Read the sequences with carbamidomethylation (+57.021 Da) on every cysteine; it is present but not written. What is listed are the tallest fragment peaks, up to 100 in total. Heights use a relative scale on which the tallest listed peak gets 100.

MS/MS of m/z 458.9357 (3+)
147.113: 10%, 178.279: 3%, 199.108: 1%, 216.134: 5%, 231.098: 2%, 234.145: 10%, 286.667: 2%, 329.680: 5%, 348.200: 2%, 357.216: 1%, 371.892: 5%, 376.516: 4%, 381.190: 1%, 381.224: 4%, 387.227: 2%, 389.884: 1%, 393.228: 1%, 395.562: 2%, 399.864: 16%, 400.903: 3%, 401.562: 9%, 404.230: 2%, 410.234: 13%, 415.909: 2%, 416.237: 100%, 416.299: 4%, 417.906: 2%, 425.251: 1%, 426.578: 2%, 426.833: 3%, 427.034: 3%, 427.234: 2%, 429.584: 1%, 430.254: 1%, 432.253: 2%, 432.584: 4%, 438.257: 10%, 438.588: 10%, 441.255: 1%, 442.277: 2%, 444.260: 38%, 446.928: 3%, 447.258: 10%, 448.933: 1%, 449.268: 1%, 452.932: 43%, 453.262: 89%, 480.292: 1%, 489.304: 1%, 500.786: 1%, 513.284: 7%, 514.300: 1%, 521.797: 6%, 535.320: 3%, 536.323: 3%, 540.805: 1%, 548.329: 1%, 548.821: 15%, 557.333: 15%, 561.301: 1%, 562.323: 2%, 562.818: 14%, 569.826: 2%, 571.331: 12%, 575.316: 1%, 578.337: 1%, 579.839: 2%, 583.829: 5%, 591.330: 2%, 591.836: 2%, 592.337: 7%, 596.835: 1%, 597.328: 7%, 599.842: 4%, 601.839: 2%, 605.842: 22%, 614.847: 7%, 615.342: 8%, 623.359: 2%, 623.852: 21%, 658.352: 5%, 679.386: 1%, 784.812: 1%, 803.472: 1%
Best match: TTGRRGRTVGVSK 99%
PTMs: none
Mass error: +0.1 ppm
Bond coverage: 8 of 12
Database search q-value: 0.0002
Precursor neutral mass: 1373.785 Da
Order not fixed by the main ion series: T2-R4, G6-R7, V9-G10
Assignments:
147.113	y(1)
234.145	y(2)
489.304	y(5)
803.472	y(8)
480.292	y(9)(2+)
425.251	y(12)(3+)
286.667	b(5)(2+)
393.228	b(7)(2+)
521.797	b(10)(2+)
571.331	b(11)(2+)
614.847	b(12)(2+)
216.134	y(2)-H2O
578.337	y(11)-NH3(2+)
513.284	b(10)-NH3(2+)
562.323	b(11)-H2O(2+)
562.818	b(11)-NH3(2+)
605.842	b(12)-H2O(2+)
452.932	precursor-H2O(3+)
453.262	precursor-NH3(3+)
357.216	internal TVGV

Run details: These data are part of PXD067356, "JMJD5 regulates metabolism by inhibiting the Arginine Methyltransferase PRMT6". Species in the dataset: Homo sapiens and Mus musculus. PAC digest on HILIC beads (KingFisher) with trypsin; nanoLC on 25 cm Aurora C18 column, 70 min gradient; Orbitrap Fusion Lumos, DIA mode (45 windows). Digested with trypsin. The measurements used Orbitrap Fusion Lumos as the mass spectrometer and HCD for fragmentation.